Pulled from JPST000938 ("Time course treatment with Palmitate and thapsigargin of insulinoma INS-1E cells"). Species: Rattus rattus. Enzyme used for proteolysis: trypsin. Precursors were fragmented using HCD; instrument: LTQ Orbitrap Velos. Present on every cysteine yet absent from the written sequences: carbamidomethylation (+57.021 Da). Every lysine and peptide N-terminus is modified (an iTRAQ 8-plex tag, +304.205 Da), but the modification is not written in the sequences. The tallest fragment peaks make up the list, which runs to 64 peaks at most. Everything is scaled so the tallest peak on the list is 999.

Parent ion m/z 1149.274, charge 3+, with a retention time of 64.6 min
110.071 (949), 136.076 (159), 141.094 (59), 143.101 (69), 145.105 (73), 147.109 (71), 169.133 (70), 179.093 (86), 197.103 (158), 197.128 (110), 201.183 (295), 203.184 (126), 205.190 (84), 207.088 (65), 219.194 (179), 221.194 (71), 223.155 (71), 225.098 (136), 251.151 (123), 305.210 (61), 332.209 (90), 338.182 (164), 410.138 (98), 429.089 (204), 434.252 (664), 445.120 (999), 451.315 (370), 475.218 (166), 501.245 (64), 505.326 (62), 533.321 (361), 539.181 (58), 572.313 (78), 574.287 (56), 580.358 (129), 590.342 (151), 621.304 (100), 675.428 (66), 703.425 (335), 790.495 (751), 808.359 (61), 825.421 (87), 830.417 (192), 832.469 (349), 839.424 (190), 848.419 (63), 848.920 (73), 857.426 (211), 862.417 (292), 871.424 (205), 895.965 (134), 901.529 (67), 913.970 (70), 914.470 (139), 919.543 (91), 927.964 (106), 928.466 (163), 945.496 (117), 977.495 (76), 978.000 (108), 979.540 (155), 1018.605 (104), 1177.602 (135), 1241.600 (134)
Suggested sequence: EVGIEFM(ox)DLYSHLVPVYDVEPLEK
Confidence: 99%
Close rivals: -
Modifications: oxidation on M7 | Molecular formula: C145[13C]14H245N33[15N]2O47S | Share of listed intensity explained: 65% | Backbone bonds with an ion: 15 of 23 | Source protein: Pre-mRNA-processing-splicing factor 8 (Prpf8, G3V6H2) | Neutral mass: 3444.800 Da
Annotated peaks:
mz,ion
110.071,Imm-H
136.076,Imm-Y
169.133,internal-VP-28
197.103,internal-SH-28
197.128,internal-VP
207.088,internal-SH-18
223.155,internal-HL-28
225.098,internal-SH
251.151,internal-HL
305.210,whole tag
338.182,internal-SHL
410.138,internal-FM(ox)D
434.252,b1
451.315,y1
475.218,internal-PVYD
501.245,internal-LYSH
505.326,a2
533.321,b2
539.181,internal-EFM(ox)D
574.287,internal-PVYDV
580.358,y2
590.342,b3
675.428,y3-18
703.425,b4
790.495,y4
832.469,b5
862.417,b12-18^2
871.424,b12^2
901.529,y5-18
919.543,y5
927.964,b13^2
928.466,b13^2 iso1
977.495,b14^2
978.000,b14^2 iso1
979.540,b6
1018.605,y6
1177.602,b8-64
1241.600,b8